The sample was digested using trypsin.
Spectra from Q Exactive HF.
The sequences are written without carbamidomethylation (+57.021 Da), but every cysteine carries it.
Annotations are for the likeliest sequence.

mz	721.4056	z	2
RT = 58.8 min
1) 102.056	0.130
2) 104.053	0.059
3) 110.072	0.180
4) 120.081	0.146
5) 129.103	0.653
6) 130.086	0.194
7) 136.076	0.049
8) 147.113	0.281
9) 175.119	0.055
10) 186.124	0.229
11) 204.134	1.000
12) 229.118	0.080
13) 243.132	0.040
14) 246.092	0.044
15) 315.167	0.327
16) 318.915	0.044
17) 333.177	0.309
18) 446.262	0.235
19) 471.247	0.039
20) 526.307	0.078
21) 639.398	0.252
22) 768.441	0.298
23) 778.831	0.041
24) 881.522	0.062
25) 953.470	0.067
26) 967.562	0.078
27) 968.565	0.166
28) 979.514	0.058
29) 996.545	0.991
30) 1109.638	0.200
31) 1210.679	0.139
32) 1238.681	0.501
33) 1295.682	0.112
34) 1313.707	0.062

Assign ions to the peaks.
102.06 imm. E, 129.10 y1-H2O, 130.09 y1-NH3, 147.11 y1, 186.12 y2-H2O, 204.13 y2, 229.12 LD internal, 243.13 LE internal, 315.17 y3-H2O, 333.18 y3, 446.26 y4, 471.25 LELD internal, 526.31 b5, 639.40 b6, 768.44 b7, 881.52 b8, 979.51 b9-NH3, 996.55 b9, 1109.64 b10, 1210.68 a11, 1238.68 b11, 1295.68 b12

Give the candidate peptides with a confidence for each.
RANALLELDIEGK - confident